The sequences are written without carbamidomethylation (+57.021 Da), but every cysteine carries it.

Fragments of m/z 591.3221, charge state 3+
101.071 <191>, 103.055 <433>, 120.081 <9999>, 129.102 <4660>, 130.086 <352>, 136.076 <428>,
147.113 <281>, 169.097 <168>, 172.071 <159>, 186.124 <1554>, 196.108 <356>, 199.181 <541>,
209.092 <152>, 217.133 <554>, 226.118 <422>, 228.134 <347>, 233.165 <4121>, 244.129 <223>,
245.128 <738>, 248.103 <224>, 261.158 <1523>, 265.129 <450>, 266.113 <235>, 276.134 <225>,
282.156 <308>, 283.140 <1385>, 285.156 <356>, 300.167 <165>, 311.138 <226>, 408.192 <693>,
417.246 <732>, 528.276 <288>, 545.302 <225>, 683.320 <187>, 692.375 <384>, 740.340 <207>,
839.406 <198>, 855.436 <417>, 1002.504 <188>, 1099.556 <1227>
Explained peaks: 147.113 is y1 +K | 417.246 is y4 +GVN | 692.375 is y6 +FQ | 855.436 is y7 +Y | 1002.504 is y8 +F | 1099.556 is y9 +P | 261.158 is b2 +FL | 545.302 is b5 +ING | 129.102 is y1-H2O | 130.086 is y1-NH3 | 244.129 is y2-NH3 | 233.165 is a2 | 172.071 is internal NG | 186.124 is internal GK | 217.133 is internal PF-CO | 228.134 is internal IN | 245.128 is internal PF | 276.134 is internal FQ | 285.156 is internal ING | 300.167 is internal NGK | 311.138 is internal FY | 408.192 is internal PFY | 683.320 is internal PFYFQ | 740.340 is internal PFYFQG | 101.071 is imm Q | 120.081 is imm F | 136.076 is imm Y
Match: FLINGKPFYFQGVNK 0.99
Modifications: none
Theoretical neutral mass: 1770.9457 Da
Precursor error: -0.7 ppm
Share of listed intensity explained: 85%
Bonds covered: 8 of 14
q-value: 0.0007
Source protein: Beta-glucuronidase (Gusb, P06760)
Protein positions: 332-346
Organism: Rattus norvegicus
Measured neutral mass: 1770.944 Da
Residues the ladder does not order: F1-L2, I3-G5, F10-Q11, G12-N14

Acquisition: The sample was sourced from Rattus norvegicus. The sample: method: nanoLC-MS/MS, data-dependent acquisition, label-free. The peptides result from digestion with trypsin.